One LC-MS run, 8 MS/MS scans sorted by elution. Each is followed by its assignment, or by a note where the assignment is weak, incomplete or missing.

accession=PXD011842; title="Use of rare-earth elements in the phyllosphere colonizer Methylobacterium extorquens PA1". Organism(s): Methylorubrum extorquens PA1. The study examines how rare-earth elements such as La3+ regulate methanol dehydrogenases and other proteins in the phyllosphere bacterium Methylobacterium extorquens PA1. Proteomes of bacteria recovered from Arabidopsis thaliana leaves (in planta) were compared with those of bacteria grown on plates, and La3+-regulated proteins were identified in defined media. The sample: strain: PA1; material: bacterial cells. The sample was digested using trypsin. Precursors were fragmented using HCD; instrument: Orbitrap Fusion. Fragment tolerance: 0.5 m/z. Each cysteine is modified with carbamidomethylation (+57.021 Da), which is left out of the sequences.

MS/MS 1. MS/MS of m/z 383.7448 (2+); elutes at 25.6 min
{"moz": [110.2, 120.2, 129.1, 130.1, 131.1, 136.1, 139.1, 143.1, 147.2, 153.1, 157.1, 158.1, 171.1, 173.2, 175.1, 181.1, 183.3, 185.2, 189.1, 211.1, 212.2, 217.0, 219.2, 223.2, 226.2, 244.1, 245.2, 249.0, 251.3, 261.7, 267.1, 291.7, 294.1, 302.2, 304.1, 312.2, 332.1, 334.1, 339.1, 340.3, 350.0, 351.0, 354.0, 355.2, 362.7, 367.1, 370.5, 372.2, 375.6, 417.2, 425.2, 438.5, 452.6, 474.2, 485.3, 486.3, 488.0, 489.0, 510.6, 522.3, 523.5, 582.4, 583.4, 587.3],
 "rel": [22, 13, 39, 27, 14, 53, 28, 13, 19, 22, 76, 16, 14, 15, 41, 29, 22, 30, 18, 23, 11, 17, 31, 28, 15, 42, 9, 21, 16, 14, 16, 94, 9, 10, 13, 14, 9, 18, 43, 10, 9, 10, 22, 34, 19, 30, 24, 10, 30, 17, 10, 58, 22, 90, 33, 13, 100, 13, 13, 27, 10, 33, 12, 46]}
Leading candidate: LAPLQPK
How sure: moderate, 80%
Next best: nothing close
Fragment matches:
- 129.1: y1-H2O
- 147.2: y1
- 157.1: a2
- 185.2: b2
- 226.2: y2-H2O
- 244.1: y2
- 291.7: y5++
- 372.2: y3
- 375.6: precursor-NH3++
- 485.3: y4
- 486.3: y4 13C
- 582.4: y5
- 583.4: y5 13C

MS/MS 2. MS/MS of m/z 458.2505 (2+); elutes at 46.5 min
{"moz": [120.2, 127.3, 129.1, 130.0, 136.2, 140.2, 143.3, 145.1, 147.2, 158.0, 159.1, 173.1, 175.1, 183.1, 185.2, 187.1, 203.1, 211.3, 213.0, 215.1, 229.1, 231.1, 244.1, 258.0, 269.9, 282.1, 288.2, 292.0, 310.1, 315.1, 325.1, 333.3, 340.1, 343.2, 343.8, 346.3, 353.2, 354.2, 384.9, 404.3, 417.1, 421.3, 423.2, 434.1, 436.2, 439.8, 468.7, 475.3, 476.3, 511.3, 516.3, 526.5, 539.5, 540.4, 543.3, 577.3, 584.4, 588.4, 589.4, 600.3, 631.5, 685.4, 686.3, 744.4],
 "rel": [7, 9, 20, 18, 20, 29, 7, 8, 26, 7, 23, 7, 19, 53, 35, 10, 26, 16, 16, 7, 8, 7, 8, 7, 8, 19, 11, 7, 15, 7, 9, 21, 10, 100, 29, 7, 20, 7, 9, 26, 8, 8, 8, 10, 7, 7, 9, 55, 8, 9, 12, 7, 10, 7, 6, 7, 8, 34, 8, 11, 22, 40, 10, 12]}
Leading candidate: ETPLAAWK
How sure: very high, 98%
Next best: nothing close
Molecular formula: C43H66N10O12; Calculated mass: 914.4862 Da; Precursor error: +0.3 ppm; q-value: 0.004
Fragment matches:
- 129.1: y1-H2O
- 147.2: y1
- 159.1: immonium W
- 203.1: a2
- 213.0: b2-H2O
- 231.1: b2
- 310.1: b3-H2O
- 315.1: y2-H2O
- 333.3: y2
- 343.2: y6++
- 404.3: y3
- 423.2: b4-H2O
- 475.3: y4
- 476.3: y4 13C
- 588.4: y5
- 589.4: y5 13C
- 685.4: y6
- 686.3: y6 13C

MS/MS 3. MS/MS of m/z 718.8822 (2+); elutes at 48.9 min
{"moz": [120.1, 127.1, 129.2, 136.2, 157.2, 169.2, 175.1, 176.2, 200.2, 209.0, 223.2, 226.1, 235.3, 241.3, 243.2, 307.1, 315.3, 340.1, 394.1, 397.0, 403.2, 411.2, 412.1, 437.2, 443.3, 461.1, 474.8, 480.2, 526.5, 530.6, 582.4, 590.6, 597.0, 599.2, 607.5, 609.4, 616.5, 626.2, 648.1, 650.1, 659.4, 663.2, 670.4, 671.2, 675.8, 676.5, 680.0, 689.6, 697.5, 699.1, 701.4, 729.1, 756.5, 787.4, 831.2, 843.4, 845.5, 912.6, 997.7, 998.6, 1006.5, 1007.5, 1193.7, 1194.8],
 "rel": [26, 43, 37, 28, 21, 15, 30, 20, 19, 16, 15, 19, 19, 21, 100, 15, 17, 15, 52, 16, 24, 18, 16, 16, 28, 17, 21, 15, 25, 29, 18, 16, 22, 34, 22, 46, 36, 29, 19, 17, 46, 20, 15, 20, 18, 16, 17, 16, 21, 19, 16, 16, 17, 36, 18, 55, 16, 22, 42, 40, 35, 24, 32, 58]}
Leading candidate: unidentified

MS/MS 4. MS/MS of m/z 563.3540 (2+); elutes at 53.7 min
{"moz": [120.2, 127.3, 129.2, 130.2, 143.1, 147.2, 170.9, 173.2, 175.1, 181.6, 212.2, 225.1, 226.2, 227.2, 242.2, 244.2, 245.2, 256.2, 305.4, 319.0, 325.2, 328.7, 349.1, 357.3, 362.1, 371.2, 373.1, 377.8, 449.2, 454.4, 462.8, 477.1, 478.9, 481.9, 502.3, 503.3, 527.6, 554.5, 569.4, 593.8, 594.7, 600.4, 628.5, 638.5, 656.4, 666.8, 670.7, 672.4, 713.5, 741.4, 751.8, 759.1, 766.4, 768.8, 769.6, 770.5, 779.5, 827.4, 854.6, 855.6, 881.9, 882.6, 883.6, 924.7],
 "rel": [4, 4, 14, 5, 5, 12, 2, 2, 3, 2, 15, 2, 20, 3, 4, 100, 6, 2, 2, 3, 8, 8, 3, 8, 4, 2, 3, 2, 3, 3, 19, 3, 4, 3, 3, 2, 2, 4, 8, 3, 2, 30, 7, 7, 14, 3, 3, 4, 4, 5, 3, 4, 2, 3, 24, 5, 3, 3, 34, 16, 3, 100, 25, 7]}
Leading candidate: RLGIESIIPK
How sure: moderate, 80%
Next best: nothing close
Fragment matches:
- 129.2: a1 or y1-H2O
- 147.2: y1
- 226.2: y2-H2O
- 242.2: a2
- 244.2: y2
- 328.7: b6++
- 357.3: y3
- 569.4: b5
- 638.5: b6-H2O
- 656.4: b6
- 769.6: b7
- 770.5: b7 13C
- 854.6: a8
- 882.6: b8
- 883.6: b8 13C

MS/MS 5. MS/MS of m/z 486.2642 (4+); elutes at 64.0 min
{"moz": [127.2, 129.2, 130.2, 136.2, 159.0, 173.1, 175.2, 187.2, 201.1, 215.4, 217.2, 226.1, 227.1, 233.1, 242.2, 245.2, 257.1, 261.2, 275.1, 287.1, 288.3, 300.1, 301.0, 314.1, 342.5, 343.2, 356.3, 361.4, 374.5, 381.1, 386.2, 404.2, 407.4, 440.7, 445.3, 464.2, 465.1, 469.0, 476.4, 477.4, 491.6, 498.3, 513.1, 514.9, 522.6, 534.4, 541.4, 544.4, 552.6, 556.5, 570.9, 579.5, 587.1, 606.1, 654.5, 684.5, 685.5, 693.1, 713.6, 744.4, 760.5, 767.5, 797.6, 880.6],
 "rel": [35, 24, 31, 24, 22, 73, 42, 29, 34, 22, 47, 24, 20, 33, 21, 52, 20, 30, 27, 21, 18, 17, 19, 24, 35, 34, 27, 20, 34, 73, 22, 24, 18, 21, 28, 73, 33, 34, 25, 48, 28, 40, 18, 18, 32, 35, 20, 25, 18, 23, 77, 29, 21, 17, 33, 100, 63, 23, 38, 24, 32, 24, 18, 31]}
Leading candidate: EAGFAVTVTEGPVNPVKAR
How sure: moderate, 80%
Next best: nothing close
Fragment matches:
- 173.1: a2
- 175.2: y1
- 201.1: b2
- 356.3: y3-H2O or y10+++
- 374.5: y3
- 476.4: b5
- 684.5: y6
- 880.6: y8

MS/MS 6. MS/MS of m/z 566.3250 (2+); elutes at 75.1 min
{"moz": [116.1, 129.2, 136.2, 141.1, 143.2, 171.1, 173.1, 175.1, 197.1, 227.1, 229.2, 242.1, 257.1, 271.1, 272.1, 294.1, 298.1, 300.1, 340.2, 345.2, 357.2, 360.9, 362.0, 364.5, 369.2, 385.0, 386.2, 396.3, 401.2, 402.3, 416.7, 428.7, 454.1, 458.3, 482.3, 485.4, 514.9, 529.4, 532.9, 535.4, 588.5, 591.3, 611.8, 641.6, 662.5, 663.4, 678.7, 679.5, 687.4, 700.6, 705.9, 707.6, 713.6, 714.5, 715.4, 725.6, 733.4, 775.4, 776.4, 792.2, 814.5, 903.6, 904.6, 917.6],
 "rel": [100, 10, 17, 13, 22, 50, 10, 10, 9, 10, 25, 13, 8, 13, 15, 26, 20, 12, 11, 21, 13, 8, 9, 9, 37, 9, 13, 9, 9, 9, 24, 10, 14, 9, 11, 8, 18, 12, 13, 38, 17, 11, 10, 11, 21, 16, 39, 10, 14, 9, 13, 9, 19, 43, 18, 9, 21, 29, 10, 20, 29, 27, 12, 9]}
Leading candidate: unknown

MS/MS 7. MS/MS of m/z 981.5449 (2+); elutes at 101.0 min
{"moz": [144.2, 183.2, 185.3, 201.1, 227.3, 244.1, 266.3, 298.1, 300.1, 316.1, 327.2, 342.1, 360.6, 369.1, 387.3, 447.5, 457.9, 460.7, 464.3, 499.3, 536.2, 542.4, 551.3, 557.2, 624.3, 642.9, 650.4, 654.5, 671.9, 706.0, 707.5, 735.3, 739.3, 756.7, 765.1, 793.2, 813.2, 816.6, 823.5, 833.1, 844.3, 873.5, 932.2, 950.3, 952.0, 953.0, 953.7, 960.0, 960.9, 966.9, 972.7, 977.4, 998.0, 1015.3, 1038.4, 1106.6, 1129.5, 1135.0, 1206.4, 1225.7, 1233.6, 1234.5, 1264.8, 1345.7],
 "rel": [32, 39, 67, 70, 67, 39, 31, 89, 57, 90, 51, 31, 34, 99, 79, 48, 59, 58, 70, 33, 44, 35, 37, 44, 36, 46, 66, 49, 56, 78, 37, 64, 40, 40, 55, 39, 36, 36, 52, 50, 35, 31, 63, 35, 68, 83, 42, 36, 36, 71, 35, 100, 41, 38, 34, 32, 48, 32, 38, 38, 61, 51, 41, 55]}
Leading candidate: SLVIVADGTVELTLSGPYK
How sure: moderate, 80%
Next best: nothing close
Fragment matches:
- 183.2: b2-H2O
- 201.1: b2
- 300.1: b3
- 464.3: y4
- 551.3: y5
- 972.7: precursor-H2O++
- 1106.6: y10
- 1264.8: y12

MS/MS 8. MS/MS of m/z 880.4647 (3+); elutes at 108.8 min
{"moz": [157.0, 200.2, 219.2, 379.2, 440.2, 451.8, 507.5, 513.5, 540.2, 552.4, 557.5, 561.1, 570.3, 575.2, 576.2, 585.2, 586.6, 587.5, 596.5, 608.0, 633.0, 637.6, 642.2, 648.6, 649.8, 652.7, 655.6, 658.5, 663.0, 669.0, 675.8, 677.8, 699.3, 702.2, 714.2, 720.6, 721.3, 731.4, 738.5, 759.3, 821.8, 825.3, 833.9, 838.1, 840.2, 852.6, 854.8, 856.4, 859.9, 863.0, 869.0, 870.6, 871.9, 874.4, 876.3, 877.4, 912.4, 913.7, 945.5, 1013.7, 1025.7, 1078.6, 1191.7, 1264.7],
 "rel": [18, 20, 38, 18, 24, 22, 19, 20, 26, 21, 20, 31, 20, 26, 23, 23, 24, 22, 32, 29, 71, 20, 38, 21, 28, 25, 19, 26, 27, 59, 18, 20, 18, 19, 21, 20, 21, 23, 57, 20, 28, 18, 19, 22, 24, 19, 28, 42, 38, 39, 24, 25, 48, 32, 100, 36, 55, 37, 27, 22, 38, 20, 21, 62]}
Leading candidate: FVTSVSALAMLALAPAALSSGAYANDK
How sure: high, 90%
Next best: nothing close
Molecular formula: C118H191N29O37S; Calculated mass: 2638.3676 Da; Precursor error: +1.8 ppm; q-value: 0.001
Fragment matches:
- 219.2: a2
- 513.5: y10++
- 561.1: b11++
- 596.5: b12++
- 633.0: y13++
- 721.3: y7-NH3
- 738.5: y7
- 825.3: y8
- 876.3: b9
- 877.4: b9 13C
- 912.4: y9
- 1025.7: y10
- 1078.6: y11-H2O
- 1191.7: b12
- 1264.7: y13